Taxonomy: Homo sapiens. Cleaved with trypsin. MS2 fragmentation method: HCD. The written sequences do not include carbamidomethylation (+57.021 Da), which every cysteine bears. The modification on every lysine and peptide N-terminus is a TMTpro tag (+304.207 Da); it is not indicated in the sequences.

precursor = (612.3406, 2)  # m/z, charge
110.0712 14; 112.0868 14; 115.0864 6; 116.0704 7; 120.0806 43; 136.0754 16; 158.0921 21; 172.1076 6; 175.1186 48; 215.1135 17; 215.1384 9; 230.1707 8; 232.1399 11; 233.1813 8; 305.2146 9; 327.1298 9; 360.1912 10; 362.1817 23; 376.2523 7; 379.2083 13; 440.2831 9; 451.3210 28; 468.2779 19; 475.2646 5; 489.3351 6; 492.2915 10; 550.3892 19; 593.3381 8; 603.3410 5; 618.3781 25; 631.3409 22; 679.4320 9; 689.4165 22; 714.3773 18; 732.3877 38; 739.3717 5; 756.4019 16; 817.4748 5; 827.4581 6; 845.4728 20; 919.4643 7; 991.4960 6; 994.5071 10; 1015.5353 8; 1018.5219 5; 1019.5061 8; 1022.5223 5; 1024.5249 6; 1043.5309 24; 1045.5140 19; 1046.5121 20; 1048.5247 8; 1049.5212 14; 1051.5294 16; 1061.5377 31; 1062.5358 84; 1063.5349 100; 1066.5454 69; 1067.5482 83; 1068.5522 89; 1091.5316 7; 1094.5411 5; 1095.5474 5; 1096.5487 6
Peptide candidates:
* YYTLFGR	firm
PTMs: only the fixed ones | Mass error: -0.4 ppm | Cleavages seen: 6 of 6 | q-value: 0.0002 | Precursor neutral mass: 1222.667 Da
Peak identities:
110.0712 14 ?; 112.0868 14 imm R-NH3; 115.0864 6 ?; 116.0704 7 ?; 120.0806 43 imm F; 136.0754 16 imm Y; 158.0921 21 y1-NH3+; 172.1076 6 ?; 175.1186 48 y1+; 215.1135 17 y2-NH3+; 215.1384 9 ?; 230.1707 8 ?; 232.1399 11 y2+; 233.1813 8 ?; 305.2146 9 intact tag; 327.1298 9 ?; 360.1912 10 ?; 362.1817 23 y3-NH3+; 376.2523 7 ?; 379.2083 13 y3+; 440.2831 9 a1+; 451.3210 28 ?; 468.2779 19 b1+; 475.2646 5 y4-NH3+; 489.3351 6 ?; 492.2915 10 y4+; 550.3892 19 ?; 593.3381 8 y5+; 603.3410 5 ?; 618.3781 25 ?; 631.3409 22 b2+; 679.4320 9 ?; 689.4165 22 ?; 714.3773 18 b3-H2O+; 732.3877 38 b3+; 739.3717 5 y6-NH3+; 756.4019 16 y6+; 817.4748 5 a4+; 827.4581 6 b4-H2O+; 845.4728 20 b4+; 919.4643 7 ?; 991.4960 6 ?; 994.5071 10 ?; 1015.5353 8 ?; 1018.5219 5 ?; 1019.5061 8 ?; 1022.5223 5 ?; 1024.5249 6 ?; 1043.5309 24 ?; 1045.5140 19 ?; 1046.5121 20 ?; 1048.5247 8 ?; 1049.5212 14 ?; 1051.5294 16 ?; 1061.5377 31 ?; 1062.5358 84 ?; 1063.5349 100 ?; 1066.5454 69 ?; 1067.5482 83 ?; 1068.5522 89 ?; 1091.5316 7 ?; 1094.5411 5 ?; 1095.5474 5 ?; 1096.5487 6 ?